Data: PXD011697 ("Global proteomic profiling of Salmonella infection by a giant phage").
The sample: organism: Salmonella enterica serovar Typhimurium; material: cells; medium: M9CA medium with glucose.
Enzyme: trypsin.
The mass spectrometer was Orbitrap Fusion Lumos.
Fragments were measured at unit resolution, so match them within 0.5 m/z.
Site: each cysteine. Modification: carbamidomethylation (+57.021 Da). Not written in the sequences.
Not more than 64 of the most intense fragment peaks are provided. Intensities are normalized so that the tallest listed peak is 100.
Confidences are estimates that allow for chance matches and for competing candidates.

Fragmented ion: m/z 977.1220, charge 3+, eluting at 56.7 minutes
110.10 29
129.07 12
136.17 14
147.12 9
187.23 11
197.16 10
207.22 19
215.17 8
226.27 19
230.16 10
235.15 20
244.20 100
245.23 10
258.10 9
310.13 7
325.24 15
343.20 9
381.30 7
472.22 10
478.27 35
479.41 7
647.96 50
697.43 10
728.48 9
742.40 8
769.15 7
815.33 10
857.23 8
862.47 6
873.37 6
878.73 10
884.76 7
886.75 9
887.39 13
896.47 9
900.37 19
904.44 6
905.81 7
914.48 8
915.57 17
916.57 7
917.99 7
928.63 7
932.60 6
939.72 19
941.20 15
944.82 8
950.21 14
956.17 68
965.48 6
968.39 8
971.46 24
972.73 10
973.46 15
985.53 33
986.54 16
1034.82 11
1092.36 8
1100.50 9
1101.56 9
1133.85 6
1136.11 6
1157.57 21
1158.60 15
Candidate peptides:
1) LTEEQM(ox)DNFRQEVHGNGLSSYPHPK - probable, 95%
Modified residues: oxidation on M6 | Chemical formula: C125H189N37O43S | Theoretical neutral mass: 2928.3461 Da | Precursor mass error: -0.6 ppm | Matched intensity: 44% | Bond coverage: 10 of 24 | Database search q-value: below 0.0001 | Neutral mass: 2928.344 Da
Fragment annotation: [(147.12, "y1"), (244.20, "y2"), (381.30, "y3"), (478.27, "y4"), (728.48, "y6"), (815.33, "y7"), (985.53, "y9"), (905.81, "y23(3+)"), (939.72, "y24(3+)"), (215.17, "b2"), (887.39, "b14(2+)"), (1101.56, "b19(2+)"), (896.47, "b23(3+)"), (129.07, "y1-18"), (226.27, "y2-18"), (197.16, "b2-18"), (1136.11, "b20-18(2+)"), (187.23, "a2"), (971.46, "parent-18(3+)"), (110.10, "Imm-H"), (136.17, "Imm-Y"), (479.41, "y4 M+1"), (986.54, "y9 M+1")]